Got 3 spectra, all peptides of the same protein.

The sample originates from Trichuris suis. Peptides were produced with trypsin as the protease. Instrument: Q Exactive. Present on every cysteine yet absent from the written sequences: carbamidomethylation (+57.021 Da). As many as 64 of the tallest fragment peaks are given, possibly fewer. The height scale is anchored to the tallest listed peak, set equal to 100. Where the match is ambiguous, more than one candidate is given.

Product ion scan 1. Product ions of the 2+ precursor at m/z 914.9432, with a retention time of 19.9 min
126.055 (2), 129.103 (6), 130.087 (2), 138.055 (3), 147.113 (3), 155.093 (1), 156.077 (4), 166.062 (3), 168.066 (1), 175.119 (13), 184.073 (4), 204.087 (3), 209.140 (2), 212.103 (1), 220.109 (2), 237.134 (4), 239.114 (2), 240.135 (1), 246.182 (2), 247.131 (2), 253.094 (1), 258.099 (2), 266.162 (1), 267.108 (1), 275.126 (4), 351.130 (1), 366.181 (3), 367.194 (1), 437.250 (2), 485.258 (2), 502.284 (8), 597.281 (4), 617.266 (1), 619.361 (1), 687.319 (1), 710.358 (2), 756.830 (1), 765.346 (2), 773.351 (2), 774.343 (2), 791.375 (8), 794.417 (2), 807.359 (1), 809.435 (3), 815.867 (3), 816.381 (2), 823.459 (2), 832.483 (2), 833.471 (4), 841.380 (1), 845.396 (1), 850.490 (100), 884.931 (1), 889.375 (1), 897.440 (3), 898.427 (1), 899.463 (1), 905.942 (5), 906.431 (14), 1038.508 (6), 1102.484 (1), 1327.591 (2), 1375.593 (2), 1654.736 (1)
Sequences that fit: {"VVTHCIVNDSSDNGRR": 0.99}
Annotated peaks:
* 175.119 = y1
* 437.250 = b4
* 485.258 = y4-17
* 502.284 = y4
* 597.281 = b5
* 687.319 = y6-17
* 710.358 = b6
* 756.830 = y13-17^2+
* 765.346 = y13^2+
* 774.343 = y7-17
* 791.375 = y7
* 807.359 = y14-17^2+
* 809.435 = b7
* 815.867 = y14^2+
* 889.375 = y8-17
* 905.942 = p-18^2+
* 906.431 = p-17^2+
* 1038.508 = b9
* 1102.484 = y10-17
* 1327.591 = b12
* 1375.593 = y12-17
* 1654.736 = b15

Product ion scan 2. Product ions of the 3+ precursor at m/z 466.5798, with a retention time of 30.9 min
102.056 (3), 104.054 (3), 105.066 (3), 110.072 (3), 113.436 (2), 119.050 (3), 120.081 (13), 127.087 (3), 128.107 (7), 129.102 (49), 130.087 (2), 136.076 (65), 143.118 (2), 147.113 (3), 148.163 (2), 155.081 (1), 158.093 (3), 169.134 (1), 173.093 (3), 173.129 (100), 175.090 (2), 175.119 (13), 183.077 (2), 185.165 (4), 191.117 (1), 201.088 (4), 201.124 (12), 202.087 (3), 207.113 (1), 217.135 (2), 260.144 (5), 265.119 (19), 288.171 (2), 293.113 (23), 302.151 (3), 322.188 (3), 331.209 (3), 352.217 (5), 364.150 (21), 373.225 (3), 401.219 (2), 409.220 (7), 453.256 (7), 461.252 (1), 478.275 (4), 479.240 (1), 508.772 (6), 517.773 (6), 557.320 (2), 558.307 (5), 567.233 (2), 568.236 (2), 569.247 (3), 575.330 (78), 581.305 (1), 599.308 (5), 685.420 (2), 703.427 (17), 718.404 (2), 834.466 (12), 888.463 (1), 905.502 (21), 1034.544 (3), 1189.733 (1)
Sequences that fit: {"SIYEAMKPFGVR": 0.99}
Annotated peaks:
* 102.056 = Imm-E
* 104.054 = Imm-M
* 120.081 = Imm-F
* 136.076 = Imm-Y
* 158.093 = y1-17
* 173.093 = internal EA-28
* 173.129 = a2
* 175.119 = y1
* 183.077 = internal EA-18
* 201.088 = internal EA
* 201.124 = b2
* 260.144 = internal MK
* 265.119 = internal YE-28
* 288.171 = y5^2+
* 293.113 = internal YE
* 302.151 = internal PFG
* 331.209 = y3
* 352.217 = y6^2+
* 364.150 = internal YEA
* 373.225 = internal KPF
* 401.219 = internal PFGV
* 409.220 = y7-17^2+
* 453.256 = y8^2+
* 461.252 = y4-17
* 478.275 = y4
* 508.772 = y9-18^2+
* 517.773 = y9^2+
* 558.307 = y5-17
* 575.330 = y5
* 599.308 = y10^2+
* 703.427 = y6
* 834.466 = y7
* 905.502 = y8
* 1034.544 = y9

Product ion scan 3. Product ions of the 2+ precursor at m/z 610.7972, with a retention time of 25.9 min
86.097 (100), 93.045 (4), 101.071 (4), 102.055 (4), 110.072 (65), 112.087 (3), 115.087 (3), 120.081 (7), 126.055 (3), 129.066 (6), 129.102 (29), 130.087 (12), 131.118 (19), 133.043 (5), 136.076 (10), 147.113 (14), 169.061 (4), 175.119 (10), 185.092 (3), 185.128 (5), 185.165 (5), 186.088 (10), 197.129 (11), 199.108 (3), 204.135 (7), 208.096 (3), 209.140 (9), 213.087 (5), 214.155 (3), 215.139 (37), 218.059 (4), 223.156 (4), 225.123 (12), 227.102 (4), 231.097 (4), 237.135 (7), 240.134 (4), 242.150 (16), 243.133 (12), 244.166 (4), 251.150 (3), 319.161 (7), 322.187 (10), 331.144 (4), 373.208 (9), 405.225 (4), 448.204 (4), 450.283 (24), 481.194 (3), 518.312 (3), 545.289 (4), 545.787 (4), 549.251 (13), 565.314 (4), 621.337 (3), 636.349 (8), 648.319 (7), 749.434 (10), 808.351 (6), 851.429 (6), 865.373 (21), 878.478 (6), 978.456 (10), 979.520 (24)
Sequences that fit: {"EIIGCVTEDGK": 0.99}
Annotated peaks:
* 86.097 = Imm-L/I
* 102.055 = a1
* 129.102 = y1-18
* 130.087 = y1-17
* 133.043 = Imm-C(cam)
* 147.113 = y1
* 204.135 = y2
* 215.139 = a2
* 225.123 = b2-18
* 243.133 = b2
* 319.161 = y3
* 331.144 = internal IGC
* 448.204 = y4
* 549.251 = y5
* 648.319 = y6
* 808.351 = y7
* 865.373 = y8
* 978.456 = y9
Probably mixed in: LQTELADFRK (2+), giving b2 242.150, y3 450.283, y5 636.349, y6 749.434, y7 878.478, y8 979.520

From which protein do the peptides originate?
Abnormal cell migration protein 18-like fibronectin type I domain-containing protein (M513_12532, A0A085MX87).

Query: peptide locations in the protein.
EIIGCVTEDGK (201-211), VVTHCIVNDSSDNGRR (283-298), SIYEAMKPFGVR (336-347).

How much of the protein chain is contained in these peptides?
Out of 349 residues, 39; that is 11%.